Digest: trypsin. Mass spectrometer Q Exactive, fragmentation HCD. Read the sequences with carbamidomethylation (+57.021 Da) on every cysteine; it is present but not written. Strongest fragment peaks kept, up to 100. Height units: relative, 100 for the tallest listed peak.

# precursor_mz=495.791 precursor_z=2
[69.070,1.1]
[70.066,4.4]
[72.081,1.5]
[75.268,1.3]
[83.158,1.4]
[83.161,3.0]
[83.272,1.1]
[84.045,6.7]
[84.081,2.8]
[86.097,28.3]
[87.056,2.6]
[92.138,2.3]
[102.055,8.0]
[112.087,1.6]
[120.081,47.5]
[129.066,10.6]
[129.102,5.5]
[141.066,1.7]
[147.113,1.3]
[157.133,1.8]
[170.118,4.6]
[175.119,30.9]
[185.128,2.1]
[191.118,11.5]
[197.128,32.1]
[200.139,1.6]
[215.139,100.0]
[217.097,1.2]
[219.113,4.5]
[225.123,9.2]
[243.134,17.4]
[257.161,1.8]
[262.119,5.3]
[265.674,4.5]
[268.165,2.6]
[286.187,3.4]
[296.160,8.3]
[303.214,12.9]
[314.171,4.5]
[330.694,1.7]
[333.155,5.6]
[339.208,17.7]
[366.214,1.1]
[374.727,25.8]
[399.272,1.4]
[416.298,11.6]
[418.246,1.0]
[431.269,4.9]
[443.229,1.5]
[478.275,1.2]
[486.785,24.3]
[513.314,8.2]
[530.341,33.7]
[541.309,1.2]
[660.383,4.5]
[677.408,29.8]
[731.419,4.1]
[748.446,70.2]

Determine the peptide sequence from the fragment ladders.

Given a precursor m/z of 495.791 and a charge of 2+, the neutral mass equals 989.567 Da.

y series, C-terminal end first, starting from the mass of water plus a proton (19.018):
y1 175.119: +156.101 = R
y2 303.214: +128.095 = K
y3 416.298: +113.084 = L/I
y4 530.341: +114.043 = N
y5 677.408: +147.067 = F
y6 748.446: +71.038 = A
Beyond the last y ion, up to the whole peptide (MH+): 242.13 = a gap consistent with E + L/I, or K + N

b ions read from the N-terminal end; the starting point is a proton (1.007):
b2 243.134: +242.127 = a gap consistent with E + L/I, or K + N
b3 314.171: +71.037 = A

These singly charged ions give only part of the sequence: [242.127 Da]AFNLKR. Any L could be I.

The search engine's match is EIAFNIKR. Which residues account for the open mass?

242.127 Da is EI, whose residues add up to 242.127.
Calculated mass 989.566 Da; observed 989.567 Da.

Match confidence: 99%
Fragment matches:
E-H2O immonium: 84.045
K-NH3 immonium: 84.081
L/I immonium: 86.097
N immonium: 87.056
a(1): 102.055
R-NH3 immonium: 112.087
F immonium: 120.081
int(IA-CO): 157.133
y(1): 175.119
int(IA): 185.128
int(AF-CO): 191.118
a(2): 215.139
int(AF): 219.113
b(2)-H2O: 225.123
b(2): 243.134
y(4)-NH3^2: 257.161
int(FN): 262.119
y(4)^2: 265.674
y(2)-NH3: 286.187
b(3)-H2O: 296.160
y(2): 303.214
b(3): 314.171
y(5)-NH3^2: 330.694
int(AFN): 333.155
y(5)^2: 339.208
y(6)-NH3^2: 366.214
y(6)^2: 374.727
y(3)-NH3: 399.272
y(3): 416.298
y(7)^2: 431.269
b(4)-H2O: 443.229
parent-H2O^2: 486.785
y(4)-NH3: 513.314
y(4): 530.341
y(5)-NH3: 660.383
y(5): 677.408
y(6)-NH3: 731.419
y(6): 748.446